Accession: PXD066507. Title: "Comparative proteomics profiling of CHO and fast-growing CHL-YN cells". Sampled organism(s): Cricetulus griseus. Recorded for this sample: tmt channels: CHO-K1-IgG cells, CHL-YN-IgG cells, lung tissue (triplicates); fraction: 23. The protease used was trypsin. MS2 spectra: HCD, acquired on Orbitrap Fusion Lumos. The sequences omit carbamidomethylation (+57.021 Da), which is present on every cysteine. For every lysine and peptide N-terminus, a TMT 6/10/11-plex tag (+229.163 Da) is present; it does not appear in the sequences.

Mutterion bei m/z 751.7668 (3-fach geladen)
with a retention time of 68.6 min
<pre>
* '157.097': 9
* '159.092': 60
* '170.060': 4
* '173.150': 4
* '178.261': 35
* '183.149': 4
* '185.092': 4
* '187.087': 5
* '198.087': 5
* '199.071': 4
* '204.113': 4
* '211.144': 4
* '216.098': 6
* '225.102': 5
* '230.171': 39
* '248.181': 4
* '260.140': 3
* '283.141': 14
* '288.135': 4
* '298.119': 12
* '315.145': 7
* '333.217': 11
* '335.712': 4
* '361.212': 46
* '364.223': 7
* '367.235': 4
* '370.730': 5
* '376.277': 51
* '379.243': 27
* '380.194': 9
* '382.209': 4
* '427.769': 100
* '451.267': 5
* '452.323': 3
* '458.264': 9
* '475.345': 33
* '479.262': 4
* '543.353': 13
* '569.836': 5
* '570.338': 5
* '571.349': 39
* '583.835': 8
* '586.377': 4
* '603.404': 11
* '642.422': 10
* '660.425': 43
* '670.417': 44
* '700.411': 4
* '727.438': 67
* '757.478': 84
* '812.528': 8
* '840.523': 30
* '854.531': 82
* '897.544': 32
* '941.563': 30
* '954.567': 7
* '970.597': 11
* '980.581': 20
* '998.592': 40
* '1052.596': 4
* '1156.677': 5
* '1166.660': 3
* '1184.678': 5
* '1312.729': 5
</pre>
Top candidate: MPIVGLGTWQSPPGQVK, 0.99
Mods: only the fixed ones | Elemental formula: C98[13C]8H171N23[15N]2O26S | Monoisotopic mass: 2252.2757 Da | Matched intensity: 89% | Source protein: Aldose reductase-related protein 2 (AKR1B8, O08782) | Location: 13-29 | Species: Cricetulus griseus | Precursor neutral mass: 2252.279 Da
Assignments: 157.097 int VG | 159.092 immonium W | 183.149 int PI-CO | 185.092 int SP | 198.087 int QS-H2O | 211.144 int PI | 216.098 int QS | 230.171 intact tag | 260.140 int TW-CO | 283.141 int PGQ | 288.135 int TW | 315.145 int WQ | 333.217 a1 | 361.212 b1 | 367.235 int PIVG | 370.730 y5-NH3++ | 376.277 y1 | 379.243 y5++ | 380.194 int PPGQ | 382.209 int PGQV | 427.769 y6++ | 458.264 b2 | 475.345 y2 | 479.262 int PPGQV | 543.353 a3 | 571.349 b3 | 586.377 y3-NH3 | 603.404 y3 | 642.422 a4 | 660.425 y4 | 670.417 b4 | 727.438 b5 | 757.478 y5 | 812.528 a6 | 840.523 b6 | 854.531 y6 | 897.544 b7 | 941.563 y7 | 970.597 a8 | 980.581 b8-H2O | 998.592 b8 | 1052.596 y8-NH3 | 1156.677 a9 | 1166.660 b9-H2O | 1184.678 b9 | 1312.729 b10